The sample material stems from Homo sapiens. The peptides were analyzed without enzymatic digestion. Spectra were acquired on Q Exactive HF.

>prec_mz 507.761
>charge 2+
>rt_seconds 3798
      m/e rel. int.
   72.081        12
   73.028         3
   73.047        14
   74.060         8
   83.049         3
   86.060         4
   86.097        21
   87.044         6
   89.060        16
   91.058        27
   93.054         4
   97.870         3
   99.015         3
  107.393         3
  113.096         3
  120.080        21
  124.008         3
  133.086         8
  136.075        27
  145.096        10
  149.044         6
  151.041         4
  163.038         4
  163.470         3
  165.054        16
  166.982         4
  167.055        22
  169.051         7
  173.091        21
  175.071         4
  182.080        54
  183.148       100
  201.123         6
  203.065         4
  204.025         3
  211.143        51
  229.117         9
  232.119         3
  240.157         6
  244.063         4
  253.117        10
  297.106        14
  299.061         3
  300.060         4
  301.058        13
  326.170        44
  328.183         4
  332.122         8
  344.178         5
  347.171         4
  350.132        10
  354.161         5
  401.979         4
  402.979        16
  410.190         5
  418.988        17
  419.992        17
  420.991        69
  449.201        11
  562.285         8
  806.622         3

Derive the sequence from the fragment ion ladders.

The precursor has m/z 507.761 and charge 2+, which gives a neutral mass of 1013.507 Da.

y series, C-terminal residue first, counted from water plus a proton (19.018):
y1 182.080: +163.062 = Y
y2 253.117: +71.037 = A
y3 354.161: +101.044 = T
Whole peptide (MH+) minus the last y ion: 660.35 = a gap that this step does not resolve

Beginning at a proton (1.007), read the b ions from the N-terminus:
b2 203.065: +202.058 = a gap (could be A + M, or C + V, or D + S, in either order)
b3 350.132: +147.067 = F
b4 449.201: +99.069 = V
b5 562.285: +113.084 = L/I

b 562.285 plus y 354.161 differs from the neutral mass plus two protons by 99.08 = V

Combined: [gap 202.058]FVLVTAY. These steps give only the mass of each gap. Leu and Ile weigh the same, so both are written L.

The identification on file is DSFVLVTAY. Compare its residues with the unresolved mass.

The gap of 202.058 is DS, calculated 202.059.
The whole peptide comes to 1013.507 Da, against 1013.507 measured.

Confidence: 99%
Fragment ions: imm. V = 72.081 | imm. T = 74.060 | imm. L/I = 86.097 | imm. F = 120.080 | imm. Y = 136.075 | a(2) = 175.071 | y(1) = 182.080 | b(2) = 203.065 | y(2) = 253.117 | b(3)-H2O = 332.122 | b(3) = 350.132 | y(3) = 354.161 | b(4) = 449.201 | b(5) = 562.285